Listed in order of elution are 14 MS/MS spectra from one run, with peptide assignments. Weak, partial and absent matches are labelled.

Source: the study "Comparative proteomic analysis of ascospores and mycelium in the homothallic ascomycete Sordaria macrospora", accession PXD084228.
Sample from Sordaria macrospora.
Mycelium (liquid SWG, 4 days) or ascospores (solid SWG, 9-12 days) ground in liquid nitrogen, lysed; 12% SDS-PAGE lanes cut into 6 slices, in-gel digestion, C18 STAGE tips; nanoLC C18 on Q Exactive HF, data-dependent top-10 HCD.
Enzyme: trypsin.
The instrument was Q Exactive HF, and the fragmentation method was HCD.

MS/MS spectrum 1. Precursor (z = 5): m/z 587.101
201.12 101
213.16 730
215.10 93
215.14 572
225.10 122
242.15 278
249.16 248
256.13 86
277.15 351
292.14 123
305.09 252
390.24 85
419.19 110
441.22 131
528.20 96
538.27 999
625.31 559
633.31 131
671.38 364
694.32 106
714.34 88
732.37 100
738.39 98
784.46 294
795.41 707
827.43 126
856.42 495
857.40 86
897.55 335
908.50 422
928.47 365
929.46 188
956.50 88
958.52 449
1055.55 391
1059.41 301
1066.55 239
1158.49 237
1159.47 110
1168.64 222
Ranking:
* VLVDESLSHSSTDPGHTIFLGLSPHER via the M+1 peak	90%
Modifications: none
Chemical formula: C128H200N36O43
Protein: Uncharacterized protein (SMACR_08935, A0A8S8ZPW9)
Annotated peaks:
| m/z | ion |
|---|---|
| 441.22 | y3 +HER |
| 538.27 | y4 +P |
| 625.31 | y5 +S |
| 738.39 | y6 +L |
| 795.41 | y7 +G |
| 908.50 | y8 +L |
| 1055.55 | y9 +F |
| 1168.64 | y10 +I |
| 213.16 | b2 +VL |
| 929.46 | b18-H2O++ |
| 201.12 | internal SL |
| 215.10 | internal VD |
| 215.14 | internal TI |
| 225.10 | internal SH |
| 292.14 | internal PGH |

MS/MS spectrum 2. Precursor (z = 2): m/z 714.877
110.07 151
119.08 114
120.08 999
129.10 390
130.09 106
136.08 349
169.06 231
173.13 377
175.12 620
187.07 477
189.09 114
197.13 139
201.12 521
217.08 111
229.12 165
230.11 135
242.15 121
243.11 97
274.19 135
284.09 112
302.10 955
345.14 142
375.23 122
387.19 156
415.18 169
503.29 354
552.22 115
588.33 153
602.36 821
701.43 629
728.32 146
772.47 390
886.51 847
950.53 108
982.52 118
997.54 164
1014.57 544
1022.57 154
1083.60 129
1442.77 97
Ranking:
* [+27.9949]-SADLQNAVVQTVR	80%
* S[+27.9949]ADLQNAVVQTVR	10%
Protein: Multifunctional fusion protein (SMACR_02805, A0A8S9A1V2)
Annotated peaks, taking the likeliest candidate:
| m/z | ion |
|---|---|
| 175.12 | y1 +R |
| 274.19 | y2 +V |
| 375.23 | y3 +T |
| 503.29 | y4 +Q |
| 602.36 | y5 +V |
| 701.43 | y6 +V |
| 772.47 | y7 +A |
| 886.51 | y8 +N |
| 1014.57 | y9 +Q |
| 187.07 | b2 +[+27.9949]-SA |
| 302.10 | b3 +D |
| 415.18 | b4 +L |
| 728.32 | b7 +QNA |
| 997.54 | y9-NH3 |
| 169.06 | b2-H2O |
| 284.09 | b3-H2O |
| 387.19 | a4 |
| 173.13 | internal TV-CO |
| 201.12 | internal TV |
| 229.12 | internal DL |
| 230.11 | internal QT |
| 242.15 | internal LQ |
| 243.11 | internal QN |

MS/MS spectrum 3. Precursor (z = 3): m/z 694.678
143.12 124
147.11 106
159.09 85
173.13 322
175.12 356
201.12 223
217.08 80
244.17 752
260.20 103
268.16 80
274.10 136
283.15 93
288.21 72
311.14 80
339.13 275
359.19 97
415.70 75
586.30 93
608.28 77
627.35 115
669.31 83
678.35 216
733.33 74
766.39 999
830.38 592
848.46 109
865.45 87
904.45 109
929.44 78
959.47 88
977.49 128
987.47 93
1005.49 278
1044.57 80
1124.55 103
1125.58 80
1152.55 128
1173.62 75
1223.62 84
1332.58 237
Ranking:
* VLREEYNTFVPM[+15.9949]TFYR via the M+1 peak	99%
Modifications: oxidation on M12
Chemical formula: C96H141N23O27S
Protein: Aminotransferase class V domain-containing protein (SMACR_07302, A0A8S8ZNT8)
Annotated peaks:
| m/z | ion |
|---|---|
| 175.12 | y1 +R |
| 586.30 | y4 +TFY |
| 733.33 | y5 +M[+15.9949] |
| 830.38 | y6 +P |
| 415.70 | y6++ |
| 929.44 | y7 +V |
| 627.35 | b5 |
| 904.45 | b7 +YN |
| 1005.49 | b8 +T |
| 1152.55 | b9 +F |
| 766.39 | y6-CH4SO |
| 987.47 | b8-H2O |

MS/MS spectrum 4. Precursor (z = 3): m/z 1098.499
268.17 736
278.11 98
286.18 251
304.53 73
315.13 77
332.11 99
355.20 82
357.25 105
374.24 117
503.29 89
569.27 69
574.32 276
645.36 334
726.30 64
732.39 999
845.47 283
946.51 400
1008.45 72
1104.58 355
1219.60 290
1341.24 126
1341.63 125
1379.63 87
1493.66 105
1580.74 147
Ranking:
* ATLVSDEFYSGYNYTSNC[+57.0215]DGTTISAAENIK via the M+2 peak	80%
* ATLVSDEFYSGYN[+0.9840]YTSNC[+57.0215]DGTTISAAENIK via the M+1 peak	5%
Protein: Aminotransferase class I/classII large domain-containing protein (SMACR_07234, A0A8S8ZL35)
Annotated peaks, taking the likeliest candidate:
| m/z | ion |
|---|---|
| 374.24 | y3 +NIK |
| 503.29 | y4 +E |
| 574.32 | y5 +A |
| 645.36 | y6 +A |
| 732.39 | y7 +S |
| 845.47 | y8 +I |
| 946.51 | y9 +T |
| 1104.58 | y11 +GT |
| 1219.60 | y12 +D |
| 1379.63 | y13 +C[+57.0215] |
| 1580.74 | y15 +SN |
| 286.18 | b3 +ATL |
| 268.17 | b3-H2O |
| 1008.45 | b9-H2O |
| 278.11 | internal YN |
| 315.13 | internal AEN |
| 332.11 | internal SDE |

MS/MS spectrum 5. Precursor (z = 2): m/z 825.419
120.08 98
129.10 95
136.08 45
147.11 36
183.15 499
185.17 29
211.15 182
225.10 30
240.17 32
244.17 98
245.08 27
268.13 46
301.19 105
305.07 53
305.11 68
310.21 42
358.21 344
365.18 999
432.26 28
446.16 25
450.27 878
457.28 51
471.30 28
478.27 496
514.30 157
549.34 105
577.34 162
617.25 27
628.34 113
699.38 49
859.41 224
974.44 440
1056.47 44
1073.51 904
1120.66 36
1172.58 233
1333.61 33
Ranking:
* IN[-17.0265]GPLVVDC[+57.0215]ANGVGGPK	70%
Annotated peaks:
| m/z | ion |
|---|---|
| 147.11 | y1 +K |
| 244.17 | y2 +P |
| 301.19 | y3 +G |
| 358.21 | y4 +G |
| 457.28 | y5 +V |
| 514.30 | y6 +G |
| 628.34 | y7 +N |
| 699.38 | y8 +A |
| 859.41 | y9 +C[+57.0215] |
| 974.44 | y10 +D |
| 1073.51 | y11 +V |
| 1172.58 | y12 +V |
| 268.13 | b3 +IN[-17.0265]G |
| 365.18 | b4 +P |
| 478.27 | b5 +L |
| 577.34 | b6 +V |
| 129.10 | y1-H2O |
| 1056.47 | y11-NH3 |
| 450.27 | a5 |
| 549.34 | a6 |
| 183.15 | internal PL-CO |
| 211.15 | internal PL |
| 310.21 | internal PLV |

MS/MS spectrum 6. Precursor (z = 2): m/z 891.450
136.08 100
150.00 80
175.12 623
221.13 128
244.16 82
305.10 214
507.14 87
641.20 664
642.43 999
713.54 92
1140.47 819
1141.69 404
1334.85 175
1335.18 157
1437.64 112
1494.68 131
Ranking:
* SGETEDVTIADVVVGIR with a sodium ion in place of a proton (+21.982 Da) (unlocalised)	40%
Annotated peaks:
| m/z | ion |
|---|---|
| 175.12 | y1 +R |
| 642.43 | y6 |
| 1141.69 | y11 |
| 641.20 | b6 |
| 1140.47 | b11 |
| 1494.68 | b15 |

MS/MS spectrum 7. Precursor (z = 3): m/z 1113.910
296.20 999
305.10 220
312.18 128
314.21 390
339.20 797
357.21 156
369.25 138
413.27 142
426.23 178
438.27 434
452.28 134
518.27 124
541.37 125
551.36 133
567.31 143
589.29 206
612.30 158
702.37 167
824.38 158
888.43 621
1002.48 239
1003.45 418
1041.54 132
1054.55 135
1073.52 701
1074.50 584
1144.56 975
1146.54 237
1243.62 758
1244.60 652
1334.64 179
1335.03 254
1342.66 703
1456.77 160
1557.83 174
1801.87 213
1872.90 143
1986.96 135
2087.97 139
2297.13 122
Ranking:
* LSIVGVESGAQPLTNADETIVVAAN[+0.9840]GEIYNHR via the M+1 peak	80%
* LSIVGVESGAQPLTNADETIVVAANGEIYNHR via the M+2 peak	5%
Protein: asparagine synthase (glutamine-hydrolyzing) (SMACR_05583, A0A8S8ZE15)
Annotated peaks, taking the likeliest candidate:
| m/z | ion |
|---|---|
| 312.18 | y2 +HR |
| 426.23 | y3 +N |
| 589.29 | y4 +Y |
| 702.37 | y5 +I |
| 888.43 | y7 +GE |
| 1003.45 | y8 +N[+0.9840] |
| 1074.50 | y9 +A |
| 1244.60 | y11 +VA |
| 1456.77 | y13 +IV |
| 1557.83 | y14 +T |
| 1801.87 | y16 +DE |
| 1872.90 | y17 +A |
| 1986.96 | y18 +N |
| 2087.97 | y19 +T |
| 314.21 | b3 +LSI |
| 413.27 | b4 +V |
| 1041.54 | b11 |
| 296.20 | b3-H2O |
| 452.28 | b5-H2O |
| 551.36 | b6-H2O |
| 339.20 | internal QPL |
| 357.21 | internal SIVG |
| 369.25 | internal IVGV |

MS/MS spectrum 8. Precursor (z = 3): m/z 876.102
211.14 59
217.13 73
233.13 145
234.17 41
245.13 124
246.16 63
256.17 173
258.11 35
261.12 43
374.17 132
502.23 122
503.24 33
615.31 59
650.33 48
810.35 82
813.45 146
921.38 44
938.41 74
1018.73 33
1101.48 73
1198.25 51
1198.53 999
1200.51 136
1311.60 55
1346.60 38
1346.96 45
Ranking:
* AALATTGNLPFEQLPYQC[+57.0215]FQEAR via the M+1 peak	90%
Modifications: carbamidomethylation on C18
Chemical formula: C117H177N31O36S
Protein: Large ribosomal subunit protein mL38 (SMACR_07044, A0A8S8ZZZ6)
Annotated peaks:
| m/z | ion |
|---|---|
| 246.16 | y2 +AR |
| 650.33 | y5 +FQE |
| 810.35 | y6 +C[+57.0215] |
| 938.41 | y7 +Q |
| 1101.48 | y8 +Y |
| 1198.53 | y9 +P |
| 1311.60 | y10 +L |
| 256.17 | b3 +AAL |
| 813.45 | b9 |
| 921.38 | y7-NH3 |
| 211.14 | internal LP |
| 217.13 | internal PF-CO |
| 233.13 | internal PY-CO |
| 245.13 | internal PF |
| 258.11 | internal EQ |
| 261.12 | internal PY |
| 374.17 | internal PFE |
| 502.23 | internal PFEQ |
| 615.31 | internal PFEQL |

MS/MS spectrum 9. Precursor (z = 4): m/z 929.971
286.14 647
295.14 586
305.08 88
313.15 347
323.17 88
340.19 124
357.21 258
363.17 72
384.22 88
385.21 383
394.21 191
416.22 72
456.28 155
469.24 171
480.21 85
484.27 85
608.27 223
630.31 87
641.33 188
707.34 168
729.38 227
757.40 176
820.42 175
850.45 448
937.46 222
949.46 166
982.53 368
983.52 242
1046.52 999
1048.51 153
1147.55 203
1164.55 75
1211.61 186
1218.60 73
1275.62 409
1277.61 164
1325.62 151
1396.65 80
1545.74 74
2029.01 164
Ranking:
* GLDVVC[+57.0215]IEATEIKEDGSIVPGASVGATPELVQM[+15.9949]ADK via the M+2 peak	90%
Modifications: carbamidomethylation on C6 and oxidation on M33
Chemical formula: C158H264N40O58S2
Protein: Acetyl-CoA hydrolase (SMACR_09176, A0A8S8ZFY2)
Annotated peaks:
| m/z | ion |
|---|---|
| 480.21 | y4 |
| 608.27 | y5 +Q |
| 707.34 | y6 +V |
| 820.42 | y7 +L |
| 949.46 | y8 +E |
| 1046.52 | y9 +P |
| 1147.55 | y10 +T |
| 1218.60 | y11 +A |
| 1275.62 | y12 +G |
| 286.14 | b3 +GLD |
| 385.21 | b4 +V |
| 484.27 | b5 +V |
| 757.40 | b7 +C[+57.0215]I |
| 2029.01 | b19 |
| 416.22 | y4-CH4SO |
| 1211.61 | b24-H2O++ |
| 357.21 | a4 |
| 456.28 | a5 |
| 313.15 | internal PGAS |
| 340.19 | internal PEL |
| 469.24 | internal PGASVG |

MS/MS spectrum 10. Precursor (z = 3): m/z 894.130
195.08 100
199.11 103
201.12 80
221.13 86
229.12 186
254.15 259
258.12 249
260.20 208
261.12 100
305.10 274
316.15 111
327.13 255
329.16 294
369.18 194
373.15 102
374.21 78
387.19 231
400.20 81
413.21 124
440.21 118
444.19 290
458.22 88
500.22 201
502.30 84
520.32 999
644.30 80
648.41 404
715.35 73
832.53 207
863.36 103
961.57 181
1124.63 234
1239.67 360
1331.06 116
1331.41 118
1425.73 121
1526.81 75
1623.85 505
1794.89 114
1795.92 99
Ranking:
* ASIDAWAAVGNPTWDYEALKPYLK via the M+1 peak	95%
Modifications: none
Chemical formula: C126H183N29O36
Protein: Glucose-methanol-choline oxidoreductase N-terminal domain-containing protein (SMACR_03818, A0A8S8ZLY7)
Annotated peaks:
| m/z | ion |
|---|---|
| 260.20 | y2 +LK |
| 520.32 | y4 +PY |
| 648.41 | y5 +K |
| 832.53 | y7 +AL |
| 961.57 | y8 +E |
| 1124.63 | y9 +Y |
| 1239.67 | y10 +D |
| 1425.73 | y11 +W |
| 1526.81 | y12 +T |
| 1623.85 | y13 +P |
| 1794.89 | y15 +GN |
| 387.19 | b4 |
| 458.22 | b5 +A |
| 644.30 | b6 +W |
| 715.35 | b7 +A |
| 502.30 | y4-H2O |
| 254.15 | b3-H2O |
| 369.18 | b4-H2O |
| 440.21 | b5-H2O |
| 199.11 | internal PT |
| 201.12 | internal SI |
| 229.12 | internal ID |
| 258.12 | internal AW |
| 261.12 | internal PY |
| 316.15 | internal SID |
| 329.16 | internal AWA |
| 373.15 | internal DAW |
| 374.21 | internal PYL |
| 400.20 | internal AWAA |
| 444.19 | internal DAWA |
| 500.22 | internal PTWD |

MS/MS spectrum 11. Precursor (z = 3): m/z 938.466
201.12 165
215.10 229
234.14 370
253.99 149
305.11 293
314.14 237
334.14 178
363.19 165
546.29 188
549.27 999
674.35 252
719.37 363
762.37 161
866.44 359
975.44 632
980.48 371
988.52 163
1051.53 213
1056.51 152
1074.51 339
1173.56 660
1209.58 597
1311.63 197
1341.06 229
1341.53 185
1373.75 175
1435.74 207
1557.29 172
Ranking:
* VGEFLQEGDVVVTETGTANFGIWESK via the M+1 peak	99%
Modifications: none
Chemical formula: C126H190N30O43
Protein: Pyruvate decarboxylase (SMACR_03488, A0A8S8ZJ11)
Annotated peaks:
| m/z | ion |
|---|---|
| 234.14 | y2 +SK |
| 363.19 | y3 +E |
| 549.27 | y4 +W |
| 719.37 | y6 +GI |
| 866.44 | y7 +F |
| 980.48 | y8 +N |
| 546.29 | b5 |
| 674.35 | b6 +Q |
| 975.44 | b9 +EGD |
| 1074.51 | b10 +V |
| 201.12 | internal VT |
| 215.10 | internal DV |

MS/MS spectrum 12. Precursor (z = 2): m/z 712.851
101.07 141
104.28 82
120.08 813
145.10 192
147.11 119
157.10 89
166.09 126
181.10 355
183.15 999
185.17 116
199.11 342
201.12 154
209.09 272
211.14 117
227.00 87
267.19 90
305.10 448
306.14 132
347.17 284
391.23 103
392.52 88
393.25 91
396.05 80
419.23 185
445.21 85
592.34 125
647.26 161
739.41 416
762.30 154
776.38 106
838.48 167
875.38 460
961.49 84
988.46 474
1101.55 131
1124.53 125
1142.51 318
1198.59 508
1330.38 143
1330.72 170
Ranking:
* EPPILIDSDGTVF with a sodium ion in place of a proton (+21.982 Da); the site is not settled	90%
Protein: Uncharacterized protein (SMACR_03939, A0A8S9A350)
Annotated peaks:
| m/z | ion |
|---|---|
| 166.09 | y1 +F |
| 647.26 | y6 |
| 762.30 | y7 +D |
| 875.38 | y8 +I |
| 988.46 | y9 +L |
| 1101.55 | y10 +I |
| 1198.59 | y11 +P |
| 209.09 | b2-H2O |
| 306.14 | b3-H2O |
| 419.23 | b4-H2O |
| 1142.51 | b11-H2O |
| 199.11 | a2 |
| 183.15 | internal PI-CO |
| 201.12 | internal TV |
| 211.14 | internal PI |
| 120.08 | imm F |

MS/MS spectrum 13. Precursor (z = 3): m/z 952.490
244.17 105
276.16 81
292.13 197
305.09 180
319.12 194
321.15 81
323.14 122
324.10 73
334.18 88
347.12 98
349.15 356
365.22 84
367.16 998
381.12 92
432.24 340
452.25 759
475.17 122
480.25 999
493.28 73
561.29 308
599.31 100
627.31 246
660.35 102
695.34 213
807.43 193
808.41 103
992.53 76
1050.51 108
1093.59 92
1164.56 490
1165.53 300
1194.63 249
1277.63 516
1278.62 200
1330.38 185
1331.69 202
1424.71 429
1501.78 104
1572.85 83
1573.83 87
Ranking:
* LGYC[+57.0215]WQFITLAGLHTTALISDQFAK via the M+1 peak	55%
* LGYC[+57.0215]WQ[+0.9840]FITLAGLHTTALISDQFAK	30%
Protein: Isocitrate lyase (SMACR_04370, A0A8S8ZJP5)
Annotated peaks, taking the likeliest candidate:
| m/z | ion |
|---|---|
| 365.22 | y3 +FAK |
| 493.28 | y4 +Q |
| 695.34 | y6 +SD |
| 808.41 | y7 +I |
| 992.53 | y9 +AL |
| 1093.59 | y10 +T |
| 1194.63 | y11 +T |
| 1331.69 | y12 +H |
| 1501.78 | y14 +GL |
| 1572.85 | y15 +A |
| 334.18 | b3 +LGY |
| 452.25 | y8-H2O++ |
| 1050.51 | b8-H2O |
| 381.12 | internal GYC[+57.0215] |
| 475.17 | internal C[+57.0215]WQ |

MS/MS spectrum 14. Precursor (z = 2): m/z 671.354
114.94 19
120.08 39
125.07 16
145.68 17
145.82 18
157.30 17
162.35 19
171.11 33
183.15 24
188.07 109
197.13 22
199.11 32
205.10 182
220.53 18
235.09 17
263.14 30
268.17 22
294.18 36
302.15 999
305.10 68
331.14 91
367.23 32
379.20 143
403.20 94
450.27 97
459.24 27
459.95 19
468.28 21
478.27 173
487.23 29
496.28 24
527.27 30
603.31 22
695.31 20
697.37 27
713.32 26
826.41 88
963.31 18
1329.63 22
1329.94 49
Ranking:
* EPIGVC[+57.0215]GLITPW	99%
Modifications: carbamidomethylation on C6
Chemical formula: C62H96N14O17S
Protein: Succinate-semialdehyde dehydrogenase (SMACR_00212, A0A8S9A7Z7)
Cleavage: one end was not made by the enzyme
Annotated peaks:
| m/z | ion |
|---|---|
| 205.10 | y1 +W |
| 302.15 | y2 +P |
| 403.20 | y3 +T |
| 496.28 | b5 |
| 826.41 | b8 +C[+57.0215]GL |
| 379.20 | b4-H2O |
| 478.27 | b5-H2O |
| 695.31 | b7-H2O |
| 199.11 | a2 |
| 468.28 | a5 |
| 171.11 | internal IG |
| 268.17 | internal PIG |
| 331.14 | internal C[+57.0215]GL |
| 367.23 | internal PIGV |
| 527.27 | internal PIGVC[+57.0215] |